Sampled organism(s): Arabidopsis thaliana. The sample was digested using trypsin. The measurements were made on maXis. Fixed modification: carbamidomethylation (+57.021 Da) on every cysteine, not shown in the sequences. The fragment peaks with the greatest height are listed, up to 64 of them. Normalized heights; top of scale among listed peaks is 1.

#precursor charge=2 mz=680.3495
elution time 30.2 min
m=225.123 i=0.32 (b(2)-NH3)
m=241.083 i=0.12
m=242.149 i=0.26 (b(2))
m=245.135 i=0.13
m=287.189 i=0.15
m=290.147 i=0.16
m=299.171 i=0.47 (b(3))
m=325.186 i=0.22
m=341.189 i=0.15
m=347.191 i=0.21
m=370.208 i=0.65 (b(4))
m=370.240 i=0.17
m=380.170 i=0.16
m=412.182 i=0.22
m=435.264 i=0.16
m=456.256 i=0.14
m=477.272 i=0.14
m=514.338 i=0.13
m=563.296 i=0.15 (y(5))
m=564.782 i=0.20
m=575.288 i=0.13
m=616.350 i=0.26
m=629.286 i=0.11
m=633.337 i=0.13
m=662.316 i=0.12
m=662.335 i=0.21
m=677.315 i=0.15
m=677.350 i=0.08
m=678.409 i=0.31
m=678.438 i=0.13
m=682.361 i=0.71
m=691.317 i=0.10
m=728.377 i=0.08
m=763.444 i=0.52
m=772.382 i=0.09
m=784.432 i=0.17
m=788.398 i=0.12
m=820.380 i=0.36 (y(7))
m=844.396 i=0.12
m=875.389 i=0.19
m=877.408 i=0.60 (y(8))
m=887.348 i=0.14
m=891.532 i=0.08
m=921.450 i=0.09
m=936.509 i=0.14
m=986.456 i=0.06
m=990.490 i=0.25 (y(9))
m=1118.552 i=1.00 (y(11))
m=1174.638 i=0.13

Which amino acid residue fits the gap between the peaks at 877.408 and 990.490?
Gap of 113.082 observed, consistent with residue mass 113.084 for leucine or isoleucine (L/I).

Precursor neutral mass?
1358.684 Da, found by subtracting 1.00728 from the m/z and multiplying the difference by 2.

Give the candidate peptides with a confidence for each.
IQGAIGPCSSLEK (99%)

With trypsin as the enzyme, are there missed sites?
Count: 0.

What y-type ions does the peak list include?
y5, y7, y8, y9 and y11.

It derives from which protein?
Protein transport protein SEC23 E (SEC23E, Q9LUG1), residues 418 to 430 (shared; other genes: 3).